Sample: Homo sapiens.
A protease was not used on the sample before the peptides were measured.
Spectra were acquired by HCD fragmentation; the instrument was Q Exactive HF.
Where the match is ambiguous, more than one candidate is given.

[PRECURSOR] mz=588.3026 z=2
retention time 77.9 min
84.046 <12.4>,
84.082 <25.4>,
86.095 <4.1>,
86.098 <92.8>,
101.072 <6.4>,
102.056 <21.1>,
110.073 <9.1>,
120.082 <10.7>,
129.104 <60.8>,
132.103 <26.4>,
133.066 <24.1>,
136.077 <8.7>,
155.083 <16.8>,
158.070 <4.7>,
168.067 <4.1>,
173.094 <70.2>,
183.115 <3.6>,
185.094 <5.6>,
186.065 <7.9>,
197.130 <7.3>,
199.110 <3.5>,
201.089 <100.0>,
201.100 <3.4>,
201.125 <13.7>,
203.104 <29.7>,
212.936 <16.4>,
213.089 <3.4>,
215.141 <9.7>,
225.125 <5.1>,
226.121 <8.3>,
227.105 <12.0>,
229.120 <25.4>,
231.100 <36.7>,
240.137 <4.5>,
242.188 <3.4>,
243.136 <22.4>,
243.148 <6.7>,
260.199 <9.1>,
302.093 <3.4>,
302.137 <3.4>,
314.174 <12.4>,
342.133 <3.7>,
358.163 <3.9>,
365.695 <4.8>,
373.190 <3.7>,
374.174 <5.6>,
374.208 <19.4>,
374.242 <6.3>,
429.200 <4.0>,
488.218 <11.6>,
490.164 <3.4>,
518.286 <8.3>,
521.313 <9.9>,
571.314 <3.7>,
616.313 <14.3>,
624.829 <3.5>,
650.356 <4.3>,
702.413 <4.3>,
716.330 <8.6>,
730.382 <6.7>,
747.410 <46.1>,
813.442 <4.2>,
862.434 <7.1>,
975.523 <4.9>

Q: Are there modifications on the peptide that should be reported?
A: None to report.

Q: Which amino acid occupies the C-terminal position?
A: Leucine or isoleucine, symbol L/I.

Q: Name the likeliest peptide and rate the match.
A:
- AELDPEFNKL | 90%

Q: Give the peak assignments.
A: imm E-H2O (84.046) | imm K-NH3 (84.082) | imm L/I (86.098) | imm E (102.056) | imm F (120.082) | y1 (132.103) | a2 (173.094) | internal DP-CO (185.094) | internal PE-CO (199.110) | b2 (201.089) | internal LD-CO (201.125) | internal DP (213.089) | internal EL-CO (215.141) | internal EL-H2O (225.125) | internal PE (227.105) | internal LD (229.120) | y2-H2O (242.188) | internal EL (243.136) | internal NK (243.148) | y2 (260.199) | b3 (314.174) | internal DPE (342.133) | internal ELD (358.163) | y6-NH3²⁺ (365.695) | internal PEF (374.174) | y6²⁺ (374.208) | y3 (374.242) | b4 (429.200) | internal PEFN (488.218) | y4 (521.313) | internal PEFNK (616.313) | y5 (650.356) | y6-NH3 (730.382) | y6 (747.410) | y7 (862.434) | y8 (975.523)